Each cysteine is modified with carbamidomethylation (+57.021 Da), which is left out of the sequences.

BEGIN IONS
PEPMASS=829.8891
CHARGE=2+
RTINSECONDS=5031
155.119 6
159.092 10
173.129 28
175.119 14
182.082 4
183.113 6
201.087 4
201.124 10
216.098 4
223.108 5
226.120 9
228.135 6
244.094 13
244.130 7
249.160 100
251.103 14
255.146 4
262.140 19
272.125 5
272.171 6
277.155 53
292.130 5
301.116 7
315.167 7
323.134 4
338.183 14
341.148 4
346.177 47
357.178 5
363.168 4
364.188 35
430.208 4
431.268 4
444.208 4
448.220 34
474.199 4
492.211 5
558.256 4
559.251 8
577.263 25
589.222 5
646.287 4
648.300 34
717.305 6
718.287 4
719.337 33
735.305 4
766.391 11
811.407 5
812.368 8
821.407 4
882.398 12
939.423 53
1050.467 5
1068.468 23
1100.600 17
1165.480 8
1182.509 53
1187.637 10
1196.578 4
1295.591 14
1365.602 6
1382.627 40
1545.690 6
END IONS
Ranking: {"IYSINEGYAAEWDK": "99%"}
Molecular formula: C76H107N17O25; Calculated mass: 1657.7624 Da; Error: +0.8 ppm; Bond coverage: 12 of 13; Source protein: Fructose-1,6-bisphosphatase isozyme 2 (732915, Q1HQ57); Location: 213-226; Organism: Bombyx mori; Observed mass: 1657.764 Da; Order not fixed by the main ion series: D13-K14
Annotation:
159.092,imm W
173.129,int SI-CO
183.113,int SI-H2O
201.087,int AE
201.124,int SI
216.098,int NE-CO
223.108,int YS-CO
228.135,int IN
244.094,int NE
244.130,y2-H2O
249.160,a2
251.103,int YS
262.140,y2
272.125,int AAE
277.155,b2
292.130,int GYA
301.116,int NEG
315.167,int SIN
346.177,b3-H2O
357.178,int INE
363.168,int GYAA
364.188,b3
430.208,y3-H2O
444.208,int SINE
448.220,y3
559.251,y4-H2O
577.263,y4
648.300,y5
719.337,y6
882.398,y7
939.423,y8
1068.468,y9
1165.480,y10-NH3
1182.509,y10
1295.591,y11
1365.602,y12-NH3
1382.627,y12
1545.690,y13

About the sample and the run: In terms of species, the sample is from Bombyx mori. Sample conditions: material: whole animal; time: egg, freshly laid (white); stage: egg. The proteins had been digested by trypsin. Instrument = Orbitrap Exploris 480; fragmentation = HCD.